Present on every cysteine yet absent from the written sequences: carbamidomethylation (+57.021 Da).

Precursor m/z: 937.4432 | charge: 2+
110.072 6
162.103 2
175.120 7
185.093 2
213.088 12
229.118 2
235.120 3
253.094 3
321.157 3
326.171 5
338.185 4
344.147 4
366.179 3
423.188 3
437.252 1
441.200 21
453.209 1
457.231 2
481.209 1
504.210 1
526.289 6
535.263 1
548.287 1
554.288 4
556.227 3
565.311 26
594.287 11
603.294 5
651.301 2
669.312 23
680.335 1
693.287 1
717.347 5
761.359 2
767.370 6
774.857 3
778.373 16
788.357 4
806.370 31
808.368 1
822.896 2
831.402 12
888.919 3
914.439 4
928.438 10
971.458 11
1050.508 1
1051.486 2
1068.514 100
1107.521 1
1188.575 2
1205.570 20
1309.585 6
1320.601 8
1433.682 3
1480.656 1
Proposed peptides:
- PDLDLDHPGFSDQVYR (confidence 99%)
Modifications: none; Precursor error: +4.1 ppm; Protein: Tyrosine 3-monooxygenase (TH, P07101); Residues: 216-231; Measured neutral mass: 1872.872 Da; Order not shown by the fragments: none
Fragment ions: immonium H (110.072); y1 (175.120); a2 (185.093); b2 (213.088); DL internal (229.118); HP internal (235.120); DH internal (253.094); y2-NH3 (321.157); b3 (326.171); y2 (338.185); DLD internal (344.147); LDH internal (366.179); b4-H2O (423.188); y3 (437.252); b4 (441.200); DLDL internal (457.231); DLDH internal (481.209); PGFSD internal (504.210); a5 (526.289); y4-NH3 (548.287); b5 (554.288); y4 (565.311); y10-H2O++ (594.287); y10++ (603.294); b6-H2O (651.301); b6 (669.312); y5 (680.335); y12++ (717.347); y6 (767.370); y13++ (774.857); a7 (778.373); b7-H2O (788.357); b7 (806.370); y14-NH3++ (822.896); y14++ (831.402); y15++ (888.919); y7 (914.439); precursor-H2O++ (928.438); y8 (971.458); y9-H2O (1050.508); y9-NH3 (1051.486); y9 (1068.514); b10 (1107.521); y10 (1205.570); b12 (1309.585); y11 (1320.601); y12 (1433.682)

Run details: Derived from Homo sapiens. Precursors were fragmented using HCD.